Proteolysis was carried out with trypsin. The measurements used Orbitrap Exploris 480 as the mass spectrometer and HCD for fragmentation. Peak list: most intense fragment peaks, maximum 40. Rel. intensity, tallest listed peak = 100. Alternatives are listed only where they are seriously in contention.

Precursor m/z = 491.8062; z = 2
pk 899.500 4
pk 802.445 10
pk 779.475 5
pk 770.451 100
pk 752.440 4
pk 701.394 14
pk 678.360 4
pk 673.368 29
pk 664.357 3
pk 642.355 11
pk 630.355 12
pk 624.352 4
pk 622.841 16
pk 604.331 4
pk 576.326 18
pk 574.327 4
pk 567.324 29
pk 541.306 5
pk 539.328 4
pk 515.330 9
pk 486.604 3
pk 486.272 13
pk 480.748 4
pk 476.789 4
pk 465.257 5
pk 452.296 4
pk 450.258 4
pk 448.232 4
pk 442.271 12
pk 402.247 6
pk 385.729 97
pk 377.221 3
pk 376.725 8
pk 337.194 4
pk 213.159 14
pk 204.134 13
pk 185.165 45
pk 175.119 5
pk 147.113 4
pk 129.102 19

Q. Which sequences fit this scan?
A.
1. VLPVRVN(deam)GK: 95%

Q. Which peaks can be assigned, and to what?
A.
  147.11 y1
  204.13 y2
  574.33 y5
  770.45 y7
  385.73 y7 2+
  442.27 y8 2+
  213.16 b2
  779.48 b7
  129.10 y1-H2O
  185.17 a2
  452.30 int(PVRV)
  567.32 int(PVRVN(deam))

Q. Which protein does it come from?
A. Glycosyl hydrolase (Amuc_1120, B2UR61), residues 767 to 775.